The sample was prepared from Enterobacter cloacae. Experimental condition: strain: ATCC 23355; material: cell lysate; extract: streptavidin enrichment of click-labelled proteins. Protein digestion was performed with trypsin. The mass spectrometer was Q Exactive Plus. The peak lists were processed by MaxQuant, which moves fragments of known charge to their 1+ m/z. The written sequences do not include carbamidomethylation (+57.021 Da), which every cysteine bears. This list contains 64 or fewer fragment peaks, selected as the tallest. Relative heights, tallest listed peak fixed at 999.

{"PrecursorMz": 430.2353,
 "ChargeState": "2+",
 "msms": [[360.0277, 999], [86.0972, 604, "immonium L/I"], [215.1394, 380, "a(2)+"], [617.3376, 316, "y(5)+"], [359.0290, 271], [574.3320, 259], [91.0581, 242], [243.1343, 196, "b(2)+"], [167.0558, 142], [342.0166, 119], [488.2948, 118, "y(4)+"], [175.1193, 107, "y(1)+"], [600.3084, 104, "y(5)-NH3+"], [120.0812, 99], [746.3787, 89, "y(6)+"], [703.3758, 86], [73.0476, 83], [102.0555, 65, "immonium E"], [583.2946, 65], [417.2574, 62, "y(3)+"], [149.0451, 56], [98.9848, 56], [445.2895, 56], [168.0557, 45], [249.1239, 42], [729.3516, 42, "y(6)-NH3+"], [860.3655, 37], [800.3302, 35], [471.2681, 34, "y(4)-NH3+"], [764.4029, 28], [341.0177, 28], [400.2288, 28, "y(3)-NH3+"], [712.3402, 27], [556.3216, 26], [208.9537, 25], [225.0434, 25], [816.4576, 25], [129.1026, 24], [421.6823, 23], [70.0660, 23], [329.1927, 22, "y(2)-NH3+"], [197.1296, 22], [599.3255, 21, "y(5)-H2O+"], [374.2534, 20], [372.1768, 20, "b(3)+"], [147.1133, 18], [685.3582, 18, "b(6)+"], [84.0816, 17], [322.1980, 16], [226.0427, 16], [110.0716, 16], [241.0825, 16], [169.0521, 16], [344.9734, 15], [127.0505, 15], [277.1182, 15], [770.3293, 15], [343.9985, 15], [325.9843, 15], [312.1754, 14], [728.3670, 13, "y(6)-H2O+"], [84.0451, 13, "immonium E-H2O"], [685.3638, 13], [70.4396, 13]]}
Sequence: LEEAAK[+43.0058]R
Probability correct: 90%
Modifications: carbamylation on K6
Bond coverage: 5 of 6
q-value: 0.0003